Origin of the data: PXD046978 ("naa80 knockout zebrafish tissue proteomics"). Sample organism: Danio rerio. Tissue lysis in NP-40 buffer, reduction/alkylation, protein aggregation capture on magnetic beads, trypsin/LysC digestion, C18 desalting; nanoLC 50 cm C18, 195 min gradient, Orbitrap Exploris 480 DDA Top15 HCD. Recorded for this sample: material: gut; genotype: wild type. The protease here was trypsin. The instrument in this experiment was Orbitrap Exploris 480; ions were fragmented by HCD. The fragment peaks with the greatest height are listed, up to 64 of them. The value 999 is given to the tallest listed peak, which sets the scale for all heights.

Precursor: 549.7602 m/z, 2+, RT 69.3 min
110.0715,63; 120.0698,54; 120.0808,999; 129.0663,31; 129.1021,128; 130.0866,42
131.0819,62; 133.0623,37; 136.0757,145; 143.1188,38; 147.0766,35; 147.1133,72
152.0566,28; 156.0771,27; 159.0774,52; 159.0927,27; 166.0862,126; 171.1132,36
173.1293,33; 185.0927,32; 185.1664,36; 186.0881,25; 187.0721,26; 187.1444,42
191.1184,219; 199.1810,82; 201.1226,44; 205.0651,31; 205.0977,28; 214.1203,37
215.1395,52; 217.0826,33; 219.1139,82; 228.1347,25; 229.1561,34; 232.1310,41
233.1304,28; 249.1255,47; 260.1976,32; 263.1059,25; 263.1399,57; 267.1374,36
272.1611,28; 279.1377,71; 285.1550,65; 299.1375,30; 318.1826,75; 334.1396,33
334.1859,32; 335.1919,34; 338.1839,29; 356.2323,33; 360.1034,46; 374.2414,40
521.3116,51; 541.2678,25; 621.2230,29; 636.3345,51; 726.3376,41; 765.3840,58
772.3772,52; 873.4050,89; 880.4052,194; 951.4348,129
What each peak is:
120.0808,imm(F)
191.1184,a2+
880.4052,y7+
951.4348,y8+
129.1021,y1-H2O+
219.1139,b2+
147.1133,y1+
765.3840,y6+
159.0774,internal AD-CO
521.3116,y4+
636.3345,y5+
360.1034,internal DEN(+0.98)
130.0866,y1-NH3+
374.2414,y3+
356.2323,y3-H2O+
334.1396,b3+
260.1976,y2+
187.0721,internal AD
263.1059,internal N(+0.98)F
228.1347,internal NL
Assignment: FADEN(+0.98)FNLK
Certainty: 0.99
PTMs: deamidation on N5
Share of listed intensity explained: 54%
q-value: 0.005
Source protein: Peptidyl-prolyl cis-trans isomerase (ppiaa, A0A8M1PHT1)
Residues: 83-91
Taxon: Danio rerio
Stretches of unproven order: none